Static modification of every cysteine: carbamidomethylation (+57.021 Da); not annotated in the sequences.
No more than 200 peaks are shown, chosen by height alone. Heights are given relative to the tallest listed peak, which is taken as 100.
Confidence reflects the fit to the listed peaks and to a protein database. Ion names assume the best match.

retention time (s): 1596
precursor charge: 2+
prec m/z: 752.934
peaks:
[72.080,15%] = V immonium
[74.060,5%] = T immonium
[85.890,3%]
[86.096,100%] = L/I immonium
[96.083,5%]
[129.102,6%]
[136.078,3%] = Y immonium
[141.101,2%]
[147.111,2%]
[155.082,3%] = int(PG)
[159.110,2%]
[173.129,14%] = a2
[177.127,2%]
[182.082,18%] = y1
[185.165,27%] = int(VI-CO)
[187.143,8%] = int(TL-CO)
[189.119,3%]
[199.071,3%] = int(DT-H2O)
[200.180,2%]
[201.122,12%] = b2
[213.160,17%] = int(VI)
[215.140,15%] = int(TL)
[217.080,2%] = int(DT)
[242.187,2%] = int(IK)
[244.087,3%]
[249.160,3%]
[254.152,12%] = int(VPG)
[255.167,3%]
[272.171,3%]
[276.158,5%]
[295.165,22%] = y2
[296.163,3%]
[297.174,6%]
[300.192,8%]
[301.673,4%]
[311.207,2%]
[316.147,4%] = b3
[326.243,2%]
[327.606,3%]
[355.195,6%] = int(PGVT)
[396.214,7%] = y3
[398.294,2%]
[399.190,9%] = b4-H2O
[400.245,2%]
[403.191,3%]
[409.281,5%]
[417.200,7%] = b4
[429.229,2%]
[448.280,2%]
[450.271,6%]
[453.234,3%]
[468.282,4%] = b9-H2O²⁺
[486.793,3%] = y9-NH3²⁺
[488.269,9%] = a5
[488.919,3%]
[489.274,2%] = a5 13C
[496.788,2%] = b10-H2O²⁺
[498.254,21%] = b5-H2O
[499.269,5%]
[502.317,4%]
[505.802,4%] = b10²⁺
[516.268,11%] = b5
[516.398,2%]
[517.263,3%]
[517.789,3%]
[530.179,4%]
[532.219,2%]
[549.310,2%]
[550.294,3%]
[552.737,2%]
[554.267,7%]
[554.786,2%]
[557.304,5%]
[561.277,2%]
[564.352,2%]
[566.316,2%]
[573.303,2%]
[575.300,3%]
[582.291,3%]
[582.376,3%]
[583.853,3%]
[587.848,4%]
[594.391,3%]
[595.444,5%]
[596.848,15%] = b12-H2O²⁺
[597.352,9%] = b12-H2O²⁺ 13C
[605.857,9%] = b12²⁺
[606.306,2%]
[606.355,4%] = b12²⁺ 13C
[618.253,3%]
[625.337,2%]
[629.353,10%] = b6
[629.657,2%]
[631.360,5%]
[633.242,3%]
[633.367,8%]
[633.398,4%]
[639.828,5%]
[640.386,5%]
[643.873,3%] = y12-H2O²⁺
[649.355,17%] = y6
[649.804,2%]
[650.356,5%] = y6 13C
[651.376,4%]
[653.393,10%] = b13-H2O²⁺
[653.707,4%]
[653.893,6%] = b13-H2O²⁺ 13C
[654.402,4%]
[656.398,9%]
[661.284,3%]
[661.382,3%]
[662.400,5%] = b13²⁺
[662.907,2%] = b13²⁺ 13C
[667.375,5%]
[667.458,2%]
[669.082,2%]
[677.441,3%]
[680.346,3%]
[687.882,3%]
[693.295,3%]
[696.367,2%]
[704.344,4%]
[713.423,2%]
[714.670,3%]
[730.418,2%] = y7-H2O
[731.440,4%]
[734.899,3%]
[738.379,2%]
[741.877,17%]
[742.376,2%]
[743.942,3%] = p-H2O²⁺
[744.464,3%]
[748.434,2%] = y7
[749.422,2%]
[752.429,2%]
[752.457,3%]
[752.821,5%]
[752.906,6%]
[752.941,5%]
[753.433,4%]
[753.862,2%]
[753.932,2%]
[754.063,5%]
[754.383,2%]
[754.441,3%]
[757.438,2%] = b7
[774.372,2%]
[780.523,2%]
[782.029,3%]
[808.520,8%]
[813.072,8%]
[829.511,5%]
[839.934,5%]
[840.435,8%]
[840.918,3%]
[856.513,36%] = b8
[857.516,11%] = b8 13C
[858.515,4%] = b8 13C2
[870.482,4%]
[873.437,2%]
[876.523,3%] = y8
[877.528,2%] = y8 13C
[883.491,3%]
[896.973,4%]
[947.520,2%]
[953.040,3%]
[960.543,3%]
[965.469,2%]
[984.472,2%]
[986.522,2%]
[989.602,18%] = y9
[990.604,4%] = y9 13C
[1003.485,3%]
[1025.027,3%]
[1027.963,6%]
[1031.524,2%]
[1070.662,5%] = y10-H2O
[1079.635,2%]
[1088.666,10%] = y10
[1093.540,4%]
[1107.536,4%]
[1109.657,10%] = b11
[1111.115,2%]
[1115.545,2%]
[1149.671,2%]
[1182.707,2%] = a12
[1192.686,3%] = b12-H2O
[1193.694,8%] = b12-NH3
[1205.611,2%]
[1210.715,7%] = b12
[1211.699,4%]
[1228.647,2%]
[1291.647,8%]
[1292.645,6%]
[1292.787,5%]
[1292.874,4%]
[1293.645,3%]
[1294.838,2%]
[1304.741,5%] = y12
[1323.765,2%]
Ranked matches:
1. SIDTVIKVPGVTLY (secure)
Modified residues: none | Molecular formula: C70H117N15O21 | Matched intensity: 55% | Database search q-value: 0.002 | Cleavage: one end was not made by the enzyme

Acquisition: Proteolytic enzyme: trypsin. The peptide ions were fragmented by CID.